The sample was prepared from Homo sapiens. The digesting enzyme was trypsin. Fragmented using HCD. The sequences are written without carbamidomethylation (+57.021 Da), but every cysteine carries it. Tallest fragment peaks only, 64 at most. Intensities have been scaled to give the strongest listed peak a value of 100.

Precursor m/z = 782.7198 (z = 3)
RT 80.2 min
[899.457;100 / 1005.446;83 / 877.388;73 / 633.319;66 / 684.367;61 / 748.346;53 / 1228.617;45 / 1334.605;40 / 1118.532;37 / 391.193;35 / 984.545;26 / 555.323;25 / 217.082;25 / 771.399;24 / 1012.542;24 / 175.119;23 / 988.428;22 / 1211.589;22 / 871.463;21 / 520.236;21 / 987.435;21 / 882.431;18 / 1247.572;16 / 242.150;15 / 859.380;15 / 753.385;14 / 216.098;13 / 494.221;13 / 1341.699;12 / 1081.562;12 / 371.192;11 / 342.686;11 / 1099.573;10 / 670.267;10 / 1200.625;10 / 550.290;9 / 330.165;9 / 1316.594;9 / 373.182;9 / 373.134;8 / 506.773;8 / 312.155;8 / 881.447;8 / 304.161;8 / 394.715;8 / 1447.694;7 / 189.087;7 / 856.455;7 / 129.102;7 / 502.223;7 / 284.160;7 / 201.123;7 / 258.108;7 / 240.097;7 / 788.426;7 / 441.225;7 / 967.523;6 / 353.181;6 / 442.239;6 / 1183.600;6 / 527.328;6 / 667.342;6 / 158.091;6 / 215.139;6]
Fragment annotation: a(1) 129.102, y(1)-NH3 158.091, y(1) 175.119, int. ES-CO 189.087, int. IS 201.123, int. SQ 216.098, int. ES 217.082, int. QE-H2O 240.097, int. QI 242.150, int. QE 258.108, y(2) 304.161, int. LES-H2O 312.155, int. LES 330.165, b(5)++ 342.686, int. ELQ-H2O 353.181, int. ELQ 371.192, int. QED 373.134, y(3)-H2O 373.182, y(3) 391.193, b(7)-H2O++ 441.225, b(3) 442.239, y(8)-H2O++ 494.221, y(4)-H2O 502.223, b(8)++ 506.773, y(4) 520.236, a(4) 527.328, b(9)++ 550.290, b(4) 555.323, y(5) 633.319, b(5)-NH3 667.342, b(5) 684.367, y(6) 748.346, b(6)-H2O 753.385, b(6) 771.399, y(7)-H2O 859.380, a(7) 871.463, y(7) 877.388, b(7)-H2O 881.447, b(7)-NH3 882.431, b(7) 899.457, a(8) 984.545, y(8)-H2O 987.435, y(8)-NH3 988.428, y(8) 1005.446, b(8) 1012.542, b(9)-H2O 1081.562, b(9) 1099.573, y(9) 1118.532, a(10) 1200.625, b(10)-NH3 1211.589, b(10) 1228.617, y(10) 1247.572, y(11)-H2O 1316.594, y(11) 1334.605, b(11) 1341.699, y(12) 1447.694
Peptide call: [+43.0058]-IRELESQISELQEDLESER 99%
Calculated mass: 2345.1347 Da | Error: +1.2 ppm | Explained intensity: 95% | Bonds covered: 16 of 18 | From protein: Myosin-9 (MYH9, P35579) | Location: 1106-1124 | Protein's organism: Homo sapiens | Order taken from the database: I1-E3